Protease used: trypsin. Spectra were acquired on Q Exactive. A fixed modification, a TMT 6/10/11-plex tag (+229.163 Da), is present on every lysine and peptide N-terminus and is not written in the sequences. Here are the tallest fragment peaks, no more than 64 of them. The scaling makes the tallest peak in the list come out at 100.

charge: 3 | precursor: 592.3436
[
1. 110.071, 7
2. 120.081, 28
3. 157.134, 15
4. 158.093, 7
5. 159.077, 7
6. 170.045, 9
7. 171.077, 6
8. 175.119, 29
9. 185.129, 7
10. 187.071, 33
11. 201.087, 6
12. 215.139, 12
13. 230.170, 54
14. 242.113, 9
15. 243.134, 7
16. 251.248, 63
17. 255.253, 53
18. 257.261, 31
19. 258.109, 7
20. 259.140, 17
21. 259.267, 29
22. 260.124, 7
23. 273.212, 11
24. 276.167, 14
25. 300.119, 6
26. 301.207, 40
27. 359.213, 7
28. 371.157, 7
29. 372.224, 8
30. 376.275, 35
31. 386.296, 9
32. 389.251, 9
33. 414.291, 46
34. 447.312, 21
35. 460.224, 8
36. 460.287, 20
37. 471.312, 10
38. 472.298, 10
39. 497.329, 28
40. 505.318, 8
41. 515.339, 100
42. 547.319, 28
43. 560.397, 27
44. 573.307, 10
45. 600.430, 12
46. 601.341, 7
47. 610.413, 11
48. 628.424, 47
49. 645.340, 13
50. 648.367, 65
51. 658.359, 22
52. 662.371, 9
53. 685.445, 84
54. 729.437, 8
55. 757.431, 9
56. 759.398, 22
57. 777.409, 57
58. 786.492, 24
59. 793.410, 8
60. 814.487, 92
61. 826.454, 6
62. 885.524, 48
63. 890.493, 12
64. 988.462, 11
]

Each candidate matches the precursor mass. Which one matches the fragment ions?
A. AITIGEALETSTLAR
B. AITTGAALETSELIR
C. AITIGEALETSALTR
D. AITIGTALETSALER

C, namely AITIGEALETSALTR. A count of matched b and y ions gives 13 for A, 4 for B, 15 for C and 7 for D.

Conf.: firm, 99%
Assignments: 157.134 (internal AL-CO) | 158.093 (y1-NH3) | 159.077 (internal SA) | 175.119 (y1) | 185.129 (internal AL) | 187.071 (internal GE) | 201.087 (internal EA) | 215.139 (internal IT) | 230.170 (whole tag) | 242.113 (internal TSA-H2O) | 243.134 (internal LE) | 258.109 (internal GEA) | 259.140 (y2-NH3) | 260.124 (internal TSA) | 273.212 (a1) | 276.167 (y2) | 301.207 (b1) | 372.224 (y3-NH3) | 386.296 (a2) | 389.251 (y3) | 414.291 (b2) | 460.287 (y4) | 497.329 (b3-H2O) | 515.339 (b3) | 547.319 (y5) | 600.430 (a4) | 610.413 (b4-H2O) | 628.424 (b4) | 648.367 (y6) | 685.445 (b5) | 759.398 (y7-H2O) | 777.409 (y7) | 786.492 (a6) | 814.487 (b6) | 885.524 (b7) | 890.493 (y8)